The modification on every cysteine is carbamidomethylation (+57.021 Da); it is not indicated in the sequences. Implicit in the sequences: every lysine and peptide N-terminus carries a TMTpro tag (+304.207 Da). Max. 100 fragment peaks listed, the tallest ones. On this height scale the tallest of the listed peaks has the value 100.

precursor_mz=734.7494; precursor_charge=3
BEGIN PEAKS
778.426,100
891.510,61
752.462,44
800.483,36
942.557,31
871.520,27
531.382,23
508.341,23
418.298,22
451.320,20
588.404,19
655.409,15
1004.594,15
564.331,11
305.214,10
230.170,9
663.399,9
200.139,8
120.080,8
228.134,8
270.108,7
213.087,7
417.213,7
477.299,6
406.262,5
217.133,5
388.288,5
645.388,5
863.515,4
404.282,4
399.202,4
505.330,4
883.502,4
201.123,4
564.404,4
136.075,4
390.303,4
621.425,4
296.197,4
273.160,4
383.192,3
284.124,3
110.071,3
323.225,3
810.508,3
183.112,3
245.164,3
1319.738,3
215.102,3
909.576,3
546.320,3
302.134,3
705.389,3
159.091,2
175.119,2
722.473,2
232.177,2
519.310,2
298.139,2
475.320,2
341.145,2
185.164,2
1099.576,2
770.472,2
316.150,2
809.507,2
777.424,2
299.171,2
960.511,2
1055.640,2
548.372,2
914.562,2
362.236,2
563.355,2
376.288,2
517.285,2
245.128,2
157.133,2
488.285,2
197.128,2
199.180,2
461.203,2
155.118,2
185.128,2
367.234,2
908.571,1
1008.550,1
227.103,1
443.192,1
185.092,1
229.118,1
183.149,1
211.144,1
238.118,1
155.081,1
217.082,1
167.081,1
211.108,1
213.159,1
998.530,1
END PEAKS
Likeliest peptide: TASVDIIVTDMPFGK (99%)
Calculated monoisotopic mass: 2201.2263 Da; Matched intensity: 54%; Bonds covered: 14 of 14; Source protein: tRNA (guanine(6)-N(2))-methyltransferase THUMP3 (Thumpd3, P97770); Protein's organism: Mus musculus; Order not fixed by the main ion series: none
Labelled peaks:
120.080 imm(F)
183.112 int VT-H2O
185.164 int IV-CO
201.123 int VT
213.159 int IV
215.102 int VD
217.082 int TD
217.133 int PF-CO
229.118 int DI
245.128 int PF
284.124 int SVD-H2O
298.139 int VTD-H2O
302.134 int SVD
305.214 intact tag
316.150 int VTD
406.262 b1
451.320 y1
477.299 b2
508.341 y2
546.320 b3-H2O
564.331 b3
645.388 b4-H2O
655.409 y3
663.399 b4
752.462 y4
778.426 b5
863.515 a6
883.502 y5
891.510 b6
998.530 y6
1004.594 b7
1099.576 y7
1319.738 b10

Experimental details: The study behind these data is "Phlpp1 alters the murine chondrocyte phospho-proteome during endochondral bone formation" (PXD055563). The sample is from Mus musculus. The sample: material: chondrocytes; extract: total protein (unenriched); fraction: 08. enzyme=trypsin. Instrument for these spectra: Orbitrap Fusion Lumos.